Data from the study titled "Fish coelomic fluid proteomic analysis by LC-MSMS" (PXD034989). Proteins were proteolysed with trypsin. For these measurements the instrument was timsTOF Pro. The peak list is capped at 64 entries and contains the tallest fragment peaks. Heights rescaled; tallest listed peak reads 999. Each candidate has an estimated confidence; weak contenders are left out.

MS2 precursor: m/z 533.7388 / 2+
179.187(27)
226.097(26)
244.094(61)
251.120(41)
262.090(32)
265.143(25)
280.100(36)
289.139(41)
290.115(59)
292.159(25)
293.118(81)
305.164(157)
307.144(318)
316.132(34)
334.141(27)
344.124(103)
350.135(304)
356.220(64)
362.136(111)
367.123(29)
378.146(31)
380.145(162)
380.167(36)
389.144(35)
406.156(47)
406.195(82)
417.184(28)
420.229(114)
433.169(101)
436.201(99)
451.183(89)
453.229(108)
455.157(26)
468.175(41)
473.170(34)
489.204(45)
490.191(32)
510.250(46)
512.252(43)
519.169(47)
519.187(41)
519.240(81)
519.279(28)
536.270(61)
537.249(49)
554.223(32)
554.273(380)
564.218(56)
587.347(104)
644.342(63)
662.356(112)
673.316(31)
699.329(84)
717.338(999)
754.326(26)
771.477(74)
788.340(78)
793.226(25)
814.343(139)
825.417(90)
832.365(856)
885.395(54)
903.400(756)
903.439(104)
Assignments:
- 453.23: y3 +MFR
- 554.27: y4 +T
- 717.34: y5 +Y
- 832.37: y6 +D
- 903.40: y7 +A
- 350.14: b3 +YAD
- 305.16: y2-NH3
- 436.20: y3-NH3
- 536.27: y4-H2O
- 537.25: y4-NH3
- 699.33: y5-H2O
- 885.40: y7-H2O
- 362.14: internal-DYT-H2O
- 380.15: internal-DYT
- 380.17: internal-TMF
- 451.18: internal-ADYT
Candidate sequences:
1. YADYTMFR [almost certain, 99%]
Monoisotopic mass: 1065.4590 Da
Precursor error: +3.8 ppm
Share of listed intensity explained: 60%
Neutral mass: 1065.463 Da
Order taken from the database: M6-R8